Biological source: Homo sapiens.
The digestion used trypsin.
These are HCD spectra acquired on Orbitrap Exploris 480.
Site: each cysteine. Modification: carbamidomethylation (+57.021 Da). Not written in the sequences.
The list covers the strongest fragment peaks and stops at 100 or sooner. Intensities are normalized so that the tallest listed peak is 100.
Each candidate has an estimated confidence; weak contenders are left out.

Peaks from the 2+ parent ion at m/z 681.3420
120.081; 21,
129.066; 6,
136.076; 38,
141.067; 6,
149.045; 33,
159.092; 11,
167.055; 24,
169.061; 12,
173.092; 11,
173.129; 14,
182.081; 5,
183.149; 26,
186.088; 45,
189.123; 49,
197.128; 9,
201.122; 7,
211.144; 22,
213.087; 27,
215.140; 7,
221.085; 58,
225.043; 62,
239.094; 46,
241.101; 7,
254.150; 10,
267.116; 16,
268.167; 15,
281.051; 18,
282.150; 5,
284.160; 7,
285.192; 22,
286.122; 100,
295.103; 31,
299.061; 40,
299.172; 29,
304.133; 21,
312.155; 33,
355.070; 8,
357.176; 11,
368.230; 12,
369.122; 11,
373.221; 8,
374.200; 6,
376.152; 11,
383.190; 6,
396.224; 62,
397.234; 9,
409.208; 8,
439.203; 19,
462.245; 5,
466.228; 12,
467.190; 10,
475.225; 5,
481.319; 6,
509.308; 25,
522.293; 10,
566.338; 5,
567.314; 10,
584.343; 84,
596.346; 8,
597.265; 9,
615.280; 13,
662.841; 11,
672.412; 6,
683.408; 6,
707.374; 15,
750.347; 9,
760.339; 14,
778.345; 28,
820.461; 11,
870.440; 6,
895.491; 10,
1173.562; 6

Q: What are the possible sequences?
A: ATMYPDVPIGQLG (confidence 0.99)

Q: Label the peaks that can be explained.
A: 189.12 y2+, 374.20 y4+, 584.34 y6+, 683.41 y7+, 895.49 y9+, 173.09 b2+, 304.13 b3+, 467.19 b4+, 778.35 b7+, 1173.56 b11+, 299.17 y3-H2O+, 357.18 y4-NH3+, 567.31 y6-NH3+, 286.12 b3-H2O+, 760.34 b7-H2O+, 439.20 a4+, 750.35 a7+, 268.17 internal PIG, 312.16 internal PDV, 376.15 internal YPD, 396.22 internal PIGQ, 409.21 internal PDVP, 509.31 internal PIGQL, 522.29 internal PDVPI, 136.08 Y immonium